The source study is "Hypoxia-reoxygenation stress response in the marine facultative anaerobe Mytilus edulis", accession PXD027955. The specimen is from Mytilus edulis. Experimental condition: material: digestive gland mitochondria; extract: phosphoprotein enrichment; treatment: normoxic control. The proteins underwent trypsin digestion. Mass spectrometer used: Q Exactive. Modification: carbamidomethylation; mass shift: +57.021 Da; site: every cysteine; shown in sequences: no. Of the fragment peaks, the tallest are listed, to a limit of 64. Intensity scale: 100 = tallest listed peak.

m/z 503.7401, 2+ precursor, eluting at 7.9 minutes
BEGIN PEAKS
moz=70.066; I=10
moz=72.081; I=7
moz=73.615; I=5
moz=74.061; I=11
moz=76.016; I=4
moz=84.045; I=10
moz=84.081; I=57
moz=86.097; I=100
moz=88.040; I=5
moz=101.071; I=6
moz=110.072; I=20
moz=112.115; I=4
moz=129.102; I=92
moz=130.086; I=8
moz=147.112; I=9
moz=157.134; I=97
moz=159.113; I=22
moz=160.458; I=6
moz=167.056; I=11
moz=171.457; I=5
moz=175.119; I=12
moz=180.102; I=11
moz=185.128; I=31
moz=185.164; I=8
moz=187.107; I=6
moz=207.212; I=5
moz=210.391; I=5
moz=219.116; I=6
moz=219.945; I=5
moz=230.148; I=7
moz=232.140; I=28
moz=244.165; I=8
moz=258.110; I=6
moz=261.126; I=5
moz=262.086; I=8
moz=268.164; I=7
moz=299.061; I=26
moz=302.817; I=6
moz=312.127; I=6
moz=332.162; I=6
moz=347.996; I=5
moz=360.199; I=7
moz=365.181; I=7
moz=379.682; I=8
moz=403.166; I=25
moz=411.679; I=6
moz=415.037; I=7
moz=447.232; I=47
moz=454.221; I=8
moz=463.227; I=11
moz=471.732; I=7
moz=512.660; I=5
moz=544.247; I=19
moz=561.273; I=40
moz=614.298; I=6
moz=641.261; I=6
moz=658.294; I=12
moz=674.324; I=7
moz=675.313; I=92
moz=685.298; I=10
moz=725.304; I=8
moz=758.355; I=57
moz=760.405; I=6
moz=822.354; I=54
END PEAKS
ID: ALM(ox)NNSQGR (99%)
Monoisotopic mass: 1005.4662 Da
Mass error: -0.5 ppm
Matched intensity: 59%
Backbone bonds with an ion: 7 of 8
Neutral mass: 1005.466 Da
Fragment matches:
BEGIN PEAKS
moz=70.066; I=10; annotation=unassigned
moz=72.081; I=7; annotation=unassigned
moz=73.615; I=5; annotation=unassigned
moz=74.061; I=11; annotation=unassigned
moz=76.016; I=4; annotation=unassigned
moz=84.045; I=10; annotation=immonium Q-NH3
moz=84.081; I=57; annotation=unassigned
moz=86.097; I=100; annotation=immonium L/I
moz=88.040; I=5; annotation=unassigned
moz=101.071; I=6; annotation=immonium Q
moz=110.072; I=20; annotation=unassigned
moz=112.115; I=4; annotation=unassigned
moz=129.102; I=92; annotation=unassigned
moz=130.086; I=8; annotation=unassigned
moz=147.112; I=9; annotation=unassigned
moz=157.134; I=97; annotation=a2
moz=159.113; I=22; annotation=unassigned
moz=160.458; I=6; annotation=unassigned
moz=167.056; I=11; annotation=unassigned
moz=171.457; I=5; annotation=unassigned
moz=175.119; I=12; annotation=y1
moz=180.102; I=11; annotation=unassigned
moz=185.128; I=31; annotation=b2
moz=185.164; I=8; annotation=unassigned
moz=187.107; I=6; annotation=unassigned
moz=207.212; I=5; annotation=unassigned
moz=210.391; I=5; annotation=unassigned
moz=219.116; I=6; annotation=unassigned
moz=219.945; I=5; annotation=unassigned
moz=230.148; I=7; annotation=unassigned
moz=232.140; I=28; annotation=y2
moz=244.165; I=8; annotation=unassigned
moz=258.110; I=6; annotation=unassigned
moz=261.126; I=5; annotation=internal-LM(ox)
moz=262.086; I=8; annotation=internal-M(ox)N
moz=268.164; I=7; annotation=b3-CH4SO
moz=299.061; I=26; annotation=unassigned
moz=302.817; I=6; annotation=unassigned
moz=312.127; I=6; annotation=unassigned
moz=332.162; I=6; annotation=b3
moz=347.996; I=5; annotation=unassigned
moz=360.199; I=7; annotation=y3
moz=365.181; I=7; annotation=unassigned
moz=379.682; I=8; annotation=y7-CH4SO++
moz=403.166; I=25; annotation=y7-NH3++
moz=411.679; I=6; annotation=y7++
moz=415.037; I=7; annotation=unassigned
moz=447.232; I=47; annotation=y4
moz=454.221; I=8; annotation=unassigned
moz=463.227; I=11; annotation=unassigned
moz=471.732; I=7; annotation=unassigned
moz=512.660; I=5; annotation=unassigned
moz=544.247; I=19; annotation=y5-NH3
moz=561.273; I=40; annotation=y5
moz=614.298; I=6; annotation=unassigned
moz=641.261; I=6; annotation=unassigned
moz=658.294; I=12; annotation=y6-NH3
moz=674.324; I=7; annotation=unassigned
moz=675.313; I=92; annotation=y6
moz=685.298; I=10; annotation=unassigned
moz=725.304; I=8; annotation=unassigned
moz=758.355; I=57; annotation=y7-CH4SO
moz=760.405; I=6; annotation=unassigned
moz=822.354; I=54; annotation=y7
END PEAKS